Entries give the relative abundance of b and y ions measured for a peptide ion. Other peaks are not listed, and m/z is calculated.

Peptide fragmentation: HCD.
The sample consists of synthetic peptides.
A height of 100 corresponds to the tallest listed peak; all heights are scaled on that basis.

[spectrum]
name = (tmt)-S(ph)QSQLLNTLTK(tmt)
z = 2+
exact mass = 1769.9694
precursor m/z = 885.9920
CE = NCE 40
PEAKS
(376.28; 100) = y1
(397.17; 23) = b1
(477.32; 98) = y2
(590.41; 44) = y3
(691.46; 43) = y4
(740.32; 9) = b4
(805.50; 59) = y5
(853.40; 9) = b5
(918.58; 36) = y6
(1031.67; 19) = y7
(1080.53; 3) = b7
(1159.72; 6) = y8
(1246.76; 5) = y9

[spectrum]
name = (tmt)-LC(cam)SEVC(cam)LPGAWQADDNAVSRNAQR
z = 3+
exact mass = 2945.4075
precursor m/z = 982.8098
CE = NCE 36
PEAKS
(175.12; 35) = y1
(303.18; 3) = y2
(343.25; 23) = b1
(366.20; 3) = y6^2+
(374.21; 4) = y3
(451.25; 7) = y8^2+
(488.26; 9) = y4
(503.28; 11) = b2
(508.27; 100) = y9^2+
(565.79; 65) = y10^2+
(590.32; 9) = b3
(719.36; 41) = b4
(722.85; 2) = y13^2+
(731.39; 3) = y6
(815.89; 6) = y14^2+
(818.43; 37) = b5
(851.41; 4) = y15^2+
(879.92; 3) = y16^2+
(901.50; 3) = y8
(928.44; 32) = y17^2+
(978.46; 63) = b6
(984.99; 6) = y18^2+
(1015.54; 18) = y9
(1065.00; 14) = y19^2+
(1091.54; 55) = b7
(1114.53; 22) = y20^2+
(1130.57; 10) = y10
(1179.06; 6) = y21^2+
(1222.57; 14) = y22^2+
(1230.09; 3) = b20^2+
(1245.59; 10) = y11
(1287.11; 3) = b21^2+
(1302.59; 32) = y23^2+
(1316.65; 19) = b10
(1386.66; 15) = b23^2+
(1630.79; 3) = b12

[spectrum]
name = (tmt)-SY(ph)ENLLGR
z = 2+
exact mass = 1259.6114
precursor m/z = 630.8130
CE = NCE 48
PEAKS
(175.12; 100) = y1
(232.14; 35) = y2
(317.20; 23) = b1
(345.22; 19) = y3
(458.31; 11) = y4
(560.23; 23) = b2
(572.35; 18) = y5
(689.27; 23) = b3
(701.39; 4) = y6
(803.32; 70) = b4
(916.40; 9) = b5

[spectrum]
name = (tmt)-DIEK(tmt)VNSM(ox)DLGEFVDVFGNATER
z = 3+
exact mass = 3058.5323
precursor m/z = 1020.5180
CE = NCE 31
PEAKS
(175.12; 36) = y1
(345.20; 29) = b1
(405.21; 7) = y3
(458.28; 7) = b2
(472.79; 14) = b4^2+
(522.33; 21) = b5^2+
(579.35; 29) = b6^2+
(587.32; 14) = b3
(622.87; 21) = b7^2+
(647.31; 29) = y6
(696.38; 14) = b8^2+
(753.90; 100) = b9^2+
(794.38; 43) = y7
(810.44; 36) = b10^2+
(838.95; 21) = b11^2+
(893.45; 86) = y8
(903.47; 50) = b12^2+
(977.01; 29) = b13^2+
(1008.47; 57) = y9
(1026.54; 21) = b14^2+
(1084.05; 50) = b15^2+
(1107.54; 43) = y10
(1133.59; 14) = b16^2+
(1207.12; 7) = b17^2+
(1254.61; 43) = y11
(1383.65; 14) = y12
(1440.68; 36) = y13
(1553.76; 36) = y14

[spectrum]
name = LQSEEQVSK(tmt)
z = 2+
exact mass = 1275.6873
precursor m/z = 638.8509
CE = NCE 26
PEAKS
(242.15; 53) = b2
(376.28; 20) = y1
(463.31; 100) = y2
(562.38; 54) = y3
(587.27; 11) = b5
(690.43; 36) = y4
(715.33; 16) = b6
(814.39; 13) = b7
(819.48; 19) = y5
(948.52; 14) = y6
(1035.55; 84) = y7

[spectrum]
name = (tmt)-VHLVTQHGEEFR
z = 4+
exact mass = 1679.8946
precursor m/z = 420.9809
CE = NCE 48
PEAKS
(175.12; 29) = y1
(233.65; 15) = b2^2+
(290.19; 5) = b3^2+
(322.19; 36) = y2
(329.24; 100) = b1
(339.73; 1) = b4^2+
(387.68; 5) = y6^2+
(451.23; 9) = y3
(466.30; 84) = b2
(579.38; 11) = b3
(580.27; 3) = y4
(637.29; 26) = y5
(678.45; 2) = b4
(774.35; 6) = y6

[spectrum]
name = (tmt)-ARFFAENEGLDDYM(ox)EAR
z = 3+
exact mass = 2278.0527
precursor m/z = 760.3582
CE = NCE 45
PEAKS
(175.12; 100) = y1
(229.16; 31) = b2^2+
(246.16; 66) = y2
(301.21; 16) = b1
(302.69; 9) = b3^2+
(375.20; 16) = y3
(376.23; 10) = b4^2+
(411.74; 12) = b5^2+
(457.31; 11) = b2
(476.27; 39) = b6^2+
(533.29; 37) = b7^2+
(597.81; 32) = b8^2+
(604.38; 3) = b3
(626.32; 43) = b9^2+
(682.86; 5) = b10^2+
(740.38; 22) = b11^2+
(751.45; 10) = b4
(797.89; 29) = b12^2+
(822.48; 11) = b5
(951.52; 20) = b6
(1065.57; 15) = b7
(1194.61; 9) = b8
(1251.63; 16) = b9
(1594.77; 3) = b12

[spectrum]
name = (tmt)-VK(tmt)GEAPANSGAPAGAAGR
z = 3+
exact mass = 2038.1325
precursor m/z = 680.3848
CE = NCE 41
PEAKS
(175.12; 20) = y1
(232.14; 5) = y2
(300.17; 13) = y7^2+
(303.18; 6) = y3
(329.24; 16) = b1
(343.75; 5) = b2^2+
(372.26; 7) = b3^2+
(374.21; 5) = y4
(431.24; 20) = y5
(436.78; 100) = b4^2+
(472.30; 58) = b5^2+
(502.27; 21) = y6
(520.83; 24) = b6^2+
(556.35; 27) = b7^2+
(584.30; 1) = y14^2+
(599.33; 80) = y7
(613.37; 39) = b8^2+
(656.88; 12) = b9^2+
(670.36; 13) = y8
(685.40; 33) = b10^2+
(686.50; 4) = b2
(720.91; 17) = b11^2+
(727.38; 30) = y9
(743.52; 5) = b3
(814.42; 32) = y10
(855.96; 8) = y17^2+
(872.56; 27) = b4
(928.46; 26) = y11
(933.02; 6) = b17^2+
(943.60; 20) = b5
(999.50; 18) = y12
(1040.65; 2) = b6
(1096.55; 33) = y13
(1111.69; 3) = b7
(1167.59; 13) = y14
(1225.73; 2) = b8
(1296.63; 2) = y15
(1353.65; 7) = y16
(1369.78; 2) = b10
(1440.82; 2) = b11

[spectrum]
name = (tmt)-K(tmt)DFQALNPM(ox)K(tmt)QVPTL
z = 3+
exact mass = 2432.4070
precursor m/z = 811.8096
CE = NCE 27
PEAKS
(233.15; 7) = y2
(330.20; 60) = y3
(351.73; 22) = b2^2+
(425.27; 3) = b3^2+
(429.27; 4) = y4
(489.29; 16) = b4^2+
(524.81; 34) = b5^2+
(579.84; 22) = y8^2+
(581.36; 50) = b6^2+
(587.43; 1) = b1
(636.86; 1) = y9^2+
(638.38; 100) = b7^2+
(686.90; 3) = b8^2+
(693.40; 4) = y10^2+
(760.42; 3) = b9^2+
(914.59; 3) = y6
(939.05; 3) = b10^2+
(977.58; 3) = b4
(1003.08; 9) = b11^2+
(1048.62; 4) = b5
(1052.61; 29) = b12^2+
(1158.68; 13) = y8
(1161.70; 6) = b6
(1272.72; 3) = y9
(1275.75; 10) = b7

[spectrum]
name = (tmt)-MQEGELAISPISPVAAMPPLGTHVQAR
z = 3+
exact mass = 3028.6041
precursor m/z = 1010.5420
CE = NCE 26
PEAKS
(175.12; 2) = y1
(246.16; 1) = y2
(374.21; 2) = y3
(489.78; 2) = y9^2+
(538.30; 73) = y10^2+
(603.82; 8) = y11^2+
(610.34; 2) = y5
(618.31; 2) = b3
(639.34; 2) = y12^2+
(674.86; 4) = y13^2+
(724.40; 1) = y14^2+
(768.41; 6) = y7
(772.92; 13) = y15^2+
(804.38; 4) = b5
(816.44; 5) = y16^2+
(881.50; 2) = y8
(917.46; 8) = b6
(921.51; 9) = y18^2+
(965.02; 2) = y19^2+
(978.55; 13) = y9
(988.50; 17) = b7
(1075.60; 100) = y10
(1101.58; 40) = b8
(1188.61; 36) = b9
(1206.64; 12) = y11
(1277.68; 10) = y12
(1348.72; 5) = y13
(1398.75; 11) = b11
(1447.78; 2) = y14
(1485.78; 10) = b12
(1544.84; 7) = y15
(1631.87; 2) = y16
(1955.02; 2) = b17

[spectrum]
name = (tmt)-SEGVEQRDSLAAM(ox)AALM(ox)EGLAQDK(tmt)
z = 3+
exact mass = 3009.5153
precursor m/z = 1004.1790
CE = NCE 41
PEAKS
(317.20; 12) = b1
(376.28; 100) = y1
(446.24; 18) = b2
(491.30; 29) = y2
(503.27; 12) = b3
(508.27; 6) = b7^2+
(565.79; 15) = b8^2+
(602.33; 29) = b4
(609.30; 8) = b9^2+
(619.36; 27) = y3
(665.84; 10) = b10^2+
(690.40; 34) = y4
(701.36; 22) = b11^2+
(731.38; 27) = b5
(736.88; 40) = b12^2+
(803.48; 8) = y5
(810.40; 9) = b13^2+
(845.92; 5) = b14^2+
(859.44; 12) = b6
(860.50; 24) = y6
(881.44; 7) = b15^2+
(989.55; 11) = y7

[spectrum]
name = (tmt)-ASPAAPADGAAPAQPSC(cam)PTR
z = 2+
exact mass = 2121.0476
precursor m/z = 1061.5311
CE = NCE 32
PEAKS
(175.12; 5) = y1
(301.21; 41) = b1
(373.22; 9) = y3
(388.24; 80) = b2
(533.25; 5) = y4
(556.33; 44) = b4
(620.28; 2) = y5
(627.37; 100) = b5
(717.33; 34) = y6
(724.42; 2) = b6
(748.35; 7) = y15^2+
(783.87; 2) = y16^2+
(795.46; 5) = b7
(845.39; 6) = y7
(867.92; 10) = y18^2+
(910.48; 69) = b8
(916.43; 2) = y8
(967.50; 3) = b9
(1013.48; 41) = y9
(1038.54; 10) = b10
(1084.52; 13) = y10
(1109.58; 22) = b11
(1155.56; 4) = y11
(1212.58; 67) = y12
(1277.67; 3) = b13
(1327.61; 6) = y13
(1398.64; 3) = y14
(1405.73; 9) = b14
(1495.70; 34) = y15
(1566.73; 6) = y16
(1734.82; 10) = y18
(1821.85; 3) = y19

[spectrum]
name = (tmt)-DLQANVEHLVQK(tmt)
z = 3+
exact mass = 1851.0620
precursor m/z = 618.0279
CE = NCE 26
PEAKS
(345.20; 2) = b1
(376.28; 17) = y1
(427.28; 34) = y5^2+
(458.28; 1) = b2
(491.80; 6) = y6^2+
(504.33; 46) = y2
(541.33; 2) = y7^2+
(568.80; 100) = b8^2+
(586.34; 6) = b3
(598.35; 3) = y8^2+
(603.40; 74) = y3
(625.34; 85) = b9^2+
(633.87; 1) = y9^2+
(657.38; 5) = b4
(674.87; 44) = b10^2+
(716.49; 34) = y4
(738.90; 13) = b11^2+
(754.44; 2) = y11^2+
(771.42; 13) = b5
(853.55; 12) = y5
(870.49; 11) = b6
(982.59; 5) = y6
(999.53; 39) = b7

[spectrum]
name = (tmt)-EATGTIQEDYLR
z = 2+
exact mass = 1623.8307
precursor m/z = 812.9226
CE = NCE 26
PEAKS
(175.12; 38) = y1
(288.20; 3) = y2
(359.21; 47) = b1
(430.25; 23) = b2
(451.27; 100) = y3
(531.30; 18) = b3
(566.29; 19) = y4
(588.32; 8) = b4
(689.37; 14) = b5
(695.34; 3) = y5
(802.45; 16) = b6
(823.39; 5) = y6
(930.51; 7) = b7
(936.48; 3) = y7
(1037.53; 2) = y8
(1059.55; 8) = b8
(1174.58; 30) = b9
(1266.63; 7) = y11
(1450.73; 3) = b11